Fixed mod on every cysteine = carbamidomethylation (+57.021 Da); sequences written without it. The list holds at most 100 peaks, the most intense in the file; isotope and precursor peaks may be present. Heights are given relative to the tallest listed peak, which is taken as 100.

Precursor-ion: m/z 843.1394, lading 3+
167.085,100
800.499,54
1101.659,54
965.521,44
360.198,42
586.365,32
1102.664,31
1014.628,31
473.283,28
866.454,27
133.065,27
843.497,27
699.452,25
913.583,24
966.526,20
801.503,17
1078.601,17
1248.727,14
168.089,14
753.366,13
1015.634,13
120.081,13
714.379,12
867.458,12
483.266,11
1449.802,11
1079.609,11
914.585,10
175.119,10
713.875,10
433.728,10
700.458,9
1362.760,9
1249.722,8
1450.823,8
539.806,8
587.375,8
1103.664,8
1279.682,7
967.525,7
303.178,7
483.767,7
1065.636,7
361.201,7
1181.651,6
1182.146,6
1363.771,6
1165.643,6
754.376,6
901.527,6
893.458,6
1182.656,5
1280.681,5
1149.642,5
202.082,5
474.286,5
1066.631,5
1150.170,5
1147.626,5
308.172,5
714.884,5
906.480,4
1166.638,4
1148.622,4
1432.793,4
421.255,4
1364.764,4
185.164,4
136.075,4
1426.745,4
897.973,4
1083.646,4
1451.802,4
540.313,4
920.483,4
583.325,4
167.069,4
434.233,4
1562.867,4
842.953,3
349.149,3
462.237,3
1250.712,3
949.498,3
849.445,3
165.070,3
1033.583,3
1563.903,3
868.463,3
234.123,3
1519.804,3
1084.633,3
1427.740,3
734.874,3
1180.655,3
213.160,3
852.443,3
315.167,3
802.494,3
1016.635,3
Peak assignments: 120.081 Imm-F, 175.119 y1, 185.164 internal LV-CO, 202.082 internal SN, 213.160 internal LV, 303.178 y2, 308.172 b3, 315.167 internal LSN, 349.149 internal SNF, 360.198 y3, 361.201 y3 13C, 421.255 b4, 433.728 b8^2, 434.233 b8^2 13C, 462.237 internal LSNF, 473.283 y4, 474.286 y4 13C, 483.266 b9^2, 483.767 b9^2 13C, 539.806 b10^2, 540.313 b10^2 13C, 583.325 b11^2, 586.365 y5, 699.452 y6, 700.458 y6 13C, 713.875 b13^2, 714.379 b13^2 13C, 714.884 b13^2 13C2, 753.366 b7, 754.376 b7 13C, 800.499 y7, 801.503 y7 13C, 866.454 b8, 867.458 b8 13C, 868.463 b8 13C2, 901.527 b9-CH4SO, 906.480 b17-NH3^2, 913.583 y8, 914.585 y8 13C, 965.521 b9, 966.526 b9 13C, 967.525 b9 13C2, 1014.628 y9, 1015.634 y9 13C, 1016.635 y9 13C2, 1078.601 b10, 1079.609 b10 13C, 1083.646 y10-H2O, 1084.633 y10-NH3, 1101.659 y10, 1102.664 y10 13C, 1103.664 y10 13C2, 1147.626 b11-H2O, 1148.622 b11-H2O 13C, 1165.643 b11, 1166.638 b11 13C, 1248.727 y11, 1249.722 y11 13C, 1279.682 b12, 1280.681 b12 13C, 1362.760 y12, 1363.771 y12 13C, 1364.764 y12 13C2, 1426.745 b13, 1427.740 b13 13C, 1432.793 y13-NH3, 1449.802 y13, 1562.867 y14
Leading candidate: GLHLNM[Oxidation]ALVLSNFSTLTLLLGQR
Confidence: high, 99%
Alternative assignments: -
Formula: C113H191N31O32S | Calculated mass: 2526.3992 Da | Mass error: -1.1 ppm | Explained intensity: 74% | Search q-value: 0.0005 | Species: Homo sapiens | Precursor neutral mass: 2526.396 Da

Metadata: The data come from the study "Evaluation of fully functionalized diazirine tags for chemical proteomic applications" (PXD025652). Taxon: Homo sapiens. The proteins were cleaved with trypsin. Fragmentation was carried out by HCD, with Orbitrap Fusion Lumos as the instrument.